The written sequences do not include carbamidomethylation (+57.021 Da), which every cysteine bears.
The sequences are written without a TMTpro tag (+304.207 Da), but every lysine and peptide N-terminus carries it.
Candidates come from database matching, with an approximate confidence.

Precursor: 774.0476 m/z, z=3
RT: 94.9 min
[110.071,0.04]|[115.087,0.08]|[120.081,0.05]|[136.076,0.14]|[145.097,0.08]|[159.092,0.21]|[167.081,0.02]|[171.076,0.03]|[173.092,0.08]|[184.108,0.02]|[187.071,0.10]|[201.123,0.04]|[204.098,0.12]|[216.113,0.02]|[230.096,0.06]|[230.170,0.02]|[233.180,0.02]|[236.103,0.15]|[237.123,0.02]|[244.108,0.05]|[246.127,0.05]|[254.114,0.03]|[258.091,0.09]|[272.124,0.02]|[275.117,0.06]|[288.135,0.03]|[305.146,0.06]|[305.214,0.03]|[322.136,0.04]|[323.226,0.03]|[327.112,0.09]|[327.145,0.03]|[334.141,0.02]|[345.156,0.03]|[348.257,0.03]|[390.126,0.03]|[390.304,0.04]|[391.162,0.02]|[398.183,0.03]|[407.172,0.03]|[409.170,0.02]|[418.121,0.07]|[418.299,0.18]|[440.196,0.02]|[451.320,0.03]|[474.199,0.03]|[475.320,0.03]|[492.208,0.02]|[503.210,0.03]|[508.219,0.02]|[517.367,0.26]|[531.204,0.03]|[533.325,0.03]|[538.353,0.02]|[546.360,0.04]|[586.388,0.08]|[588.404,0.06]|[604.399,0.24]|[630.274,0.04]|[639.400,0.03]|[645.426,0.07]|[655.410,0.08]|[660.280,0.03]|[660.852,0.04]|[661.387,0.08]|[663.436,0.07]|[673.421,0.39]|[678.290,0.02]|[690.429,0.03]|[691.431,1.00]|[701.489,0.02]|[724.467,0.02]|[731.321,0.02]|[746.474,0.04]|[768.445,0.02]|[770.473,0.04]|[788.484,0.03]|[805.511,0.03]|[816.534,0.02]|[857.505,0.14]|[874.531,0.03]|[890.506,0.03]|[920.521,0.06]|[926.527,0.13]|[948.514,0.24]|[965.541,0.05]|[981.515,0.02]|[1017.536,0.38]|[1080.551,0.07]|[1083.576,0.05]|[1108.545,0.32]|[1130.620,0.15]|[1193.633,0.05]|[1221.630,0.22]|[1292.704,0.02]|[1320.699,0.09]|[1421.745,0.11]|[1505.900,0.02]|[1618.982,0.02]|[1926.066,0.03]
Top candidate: LVSSPCCIVTSTYGWTAN
ID confidence: 0.99
Modifications: only the fixed ones; Calculated monoisotopic mass: 2319.1200 Da; Error: +0.4 ppm; Share of listed intensity explained: 65%; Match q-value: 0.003
Fragment ions:
136.076 imm. Y
145.097 internal TA-28
159.092 imm. W
173.092 internal TA
187.071 y2-17
201.123 internal VT
204.098 y2
216.113 internal GW-28
230.096 internal PC-28
244.108 internal GW
254.114 internal SSP-18
258.091 internal PC
272.124 internal SSP
288.135 internal WT
305.146 y3
305.214 tag ion
327.145 internal GWT-18
345.156 internal GWT
390.304 a1
407.172 internal YGW
409.170 internal STYG
418.121 internal PCC
418.299 b1
474.199 y4-17
508.219 internal TYGW
517.367 b2
531.204 internal PCCI
586.388 b3-18
604.399 b3
630.274 internal PCCIV
663.436 a4
673.421 b4-18
691.431 b4
731.321 internal PCCIVT
770.473 b5-18
788.484 b5
920.521 a6
948.514 b6
1080.551 a7
1108.545 b7
1193.633 a8
1221.630 b8
1292.704 a9
1320.699 b9
1421.745 b10

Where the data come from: Sample origin: Rattus norvegicus. Conditions of this sample: material: hippocampus; time: aged (70 weeks old at start); tmt mix: ethanol gavage and water gavage rats; fraction: 12. The protease used was trypsin. Measured on Q Exactive HF.